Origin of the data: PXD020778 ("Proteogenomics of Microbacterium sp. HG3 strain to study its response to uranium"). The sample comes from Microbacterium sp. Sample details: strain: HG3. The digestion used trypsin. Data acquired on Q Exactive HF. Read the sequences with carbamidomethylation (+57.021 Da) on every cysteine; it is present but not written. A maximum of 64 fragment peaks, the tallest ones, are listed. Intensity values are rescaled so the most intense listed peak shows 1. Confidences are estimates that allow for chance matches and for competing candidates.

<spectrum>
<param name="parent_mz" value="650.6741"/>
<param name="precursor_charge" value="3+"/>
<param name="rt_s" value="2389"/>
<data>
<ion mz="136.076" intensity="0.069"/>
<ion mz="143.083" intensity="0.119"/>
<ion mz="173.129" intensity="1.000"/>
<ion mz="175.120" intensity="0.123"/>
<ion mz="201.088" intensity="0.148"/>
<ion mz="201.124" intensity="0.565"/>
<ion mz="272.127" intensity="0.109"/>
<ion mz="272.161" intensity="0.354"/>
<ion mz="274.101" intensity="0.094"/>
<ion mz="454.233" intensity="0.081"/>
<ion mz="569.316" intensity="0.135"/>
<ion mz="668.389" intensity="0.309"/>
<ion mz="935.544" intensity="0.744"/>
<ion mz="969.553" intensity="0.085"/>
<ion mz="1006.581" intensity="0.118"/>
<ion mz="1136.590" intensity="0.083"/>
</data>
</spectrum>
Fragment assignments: 175.120 is y1 +R, 569.316 is y5, 668.389 is y6 +V, 935.544 is y9 +PAV, 1006.581 is y10 +A, 201.124 is b2 +SI, 272.161 is b3 +A, 454.233 is b5-H2O, 173.129 is a2, 143.083 is internal AA, 201.088 is internal AE, 272.127 is internal AAE
Peptide: SIAAEAGAGSEAPAVVAVSHR
P(correct): 0.90
Mass error: +2.0 ppm; Intensity explained: 92%; Bond coverage: 7 of 20; Order not shown by the fragments: S1-I2, A4-E11, P13-V15, A17-H20